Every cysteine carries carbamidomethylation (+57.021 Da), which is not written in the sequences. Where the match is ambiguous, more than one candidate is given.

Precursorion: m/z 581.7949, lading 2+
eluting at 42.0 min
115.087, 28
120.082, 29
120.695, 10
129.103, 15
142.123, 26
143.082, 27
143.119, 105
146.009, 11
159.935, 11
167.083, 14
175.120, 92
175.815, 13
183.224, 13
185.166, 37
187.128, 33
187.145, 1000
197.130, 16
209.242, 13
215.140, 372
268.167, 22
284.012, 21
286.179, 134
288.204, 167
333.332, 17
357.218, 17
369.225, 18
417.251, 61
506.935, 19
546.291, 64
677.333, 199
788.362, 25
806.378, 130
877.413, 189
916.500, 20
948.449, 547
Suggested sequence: TLAAEMQ(+0.98)ELR, 99%
Modifications: deamidation on Q7
Chemical formula: C48H83N13O18S
Matched intensity: 88%
Organism: Homo sapiens
Neutral mass: 1161.575 Da
Residues whose order the peaks leave open: T1-L2
Peaks accounted for:
y1 +R 175.120
y2 +L 288.204
y3 +E 417.251
y4 +Q(+0.98) 546.291
y5 +M 677.333
y6 +E 806.378
y7 +A 877.413
y8 +A 948.449
b2 +TL 215.140
b3 +A 286.179
b4 +A 357.218
y6-H2O 788.362
b2-H2O 197.130
b3-H2O 268.167
a2 187.145
int AA-CO 115.087
int AA 143.082

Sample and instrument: Taxon: Homo sapiens. Digestion enzyme: trypsin. Fragmentation type: HCD.